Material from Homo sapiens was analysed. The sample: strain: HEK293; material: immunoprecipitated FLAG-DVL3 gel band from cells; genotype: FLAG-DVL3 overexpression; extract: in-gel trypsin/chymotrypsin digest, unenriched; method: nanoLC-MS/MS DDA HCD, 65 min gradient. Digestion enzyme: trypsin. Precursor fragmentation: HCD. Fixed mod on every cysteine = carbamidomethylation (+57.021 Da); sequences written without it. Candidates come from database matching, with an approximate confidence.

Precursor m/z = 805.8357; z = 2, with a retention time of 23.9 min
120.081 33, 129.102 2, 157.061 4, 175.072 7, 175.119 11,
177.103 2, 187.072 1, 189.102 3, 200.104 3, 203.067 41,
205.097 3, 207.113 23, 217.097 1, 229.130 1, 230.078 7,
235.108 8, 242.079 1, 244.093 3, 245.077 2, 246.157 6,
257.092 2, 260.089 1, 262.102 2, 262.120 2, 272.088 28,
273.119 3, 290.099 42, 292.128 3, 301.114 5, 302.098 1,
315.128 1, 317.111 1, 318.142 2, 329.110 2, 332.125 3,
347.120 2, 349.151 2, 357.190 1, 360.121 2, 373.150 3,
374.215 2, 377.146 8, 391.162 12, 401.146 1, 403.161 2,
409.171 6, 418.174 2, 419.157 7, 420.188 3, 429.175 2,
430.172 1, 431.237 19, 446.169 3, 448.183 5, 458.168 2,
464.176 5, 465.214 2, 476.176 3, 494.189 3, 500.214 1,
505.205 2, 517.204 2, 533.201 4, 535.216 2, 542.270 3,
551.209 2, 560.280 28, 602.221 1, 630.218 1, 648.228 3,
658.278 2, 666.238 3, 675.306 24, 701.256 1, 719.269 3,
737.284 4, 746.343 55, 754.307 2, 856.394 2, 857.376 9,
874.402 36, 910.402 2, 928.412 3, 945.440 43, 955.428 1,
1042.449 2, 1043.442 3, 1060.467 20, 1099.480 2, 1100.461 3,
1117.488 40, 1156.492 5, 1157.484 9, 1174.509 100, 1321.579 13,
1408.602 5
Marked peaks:
120.081  immonium F
175.072  a2
175.119  y1
177.103  int. FG-CO
187.072  int. DA
200.104  int. AQ
203.067  b2
205.097  int. FG
207.113  int. SF-CO
217.097  int. SF-H2O
229.130  y2-NH3
230.078  int. GGD
235.108  int. SF
244.093  int. GDA
245.077  int. DE
246.157  y2
262.102  a3
262.120  int. FGG
272.088  b3-H2O
290.099  b3
292.128  int. SFG
301.114  int. GGDA
302.098  int. DEG
315.128  int. DAQ
349.151  int. SFGG
357.190  y3-NH3
374.215  y3
377.146  int. FGGD
419.157  b4-H2O
431.237  y4
476.176  b5-H2O
494.189  b5
533.201  b6-H2O
542.270  y5-H2O
551.209  b6
560.280  y5
648.228  b7-H2O
658.278  y6-NH3
666.238  b7
675.306  y6
719.269  b8-H2O
746.343  y7
856.394  y8-H2O
857.376  y8-NH3
874.402  y8
928.412  y9-NH3
945.440  y9
1042.449  y10-H2O
1043.442  y10-NH3
1060.467  y10
1099.480  y11-H2O
1100.461  y11-NH3
1117.488  y11
1156.492  y12-H2O
1157.484  y12-NH3
1174.509  y12
1321.579  y13
1408.602  y14
Proposed peptide: SDSFGGDAQADEGQAR
Conf.: 0.99
Also possible: none
Monoisotopic mass: 1609.6605 Da; Backbone bonds with an ion: 14 of 15; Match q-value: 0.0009; Source protein: DNA replication licensing factor MCM5 (MCM5, P33992); Residues: 12-27; Species: Homo sapiens; Termini: one end was not made by the enzyme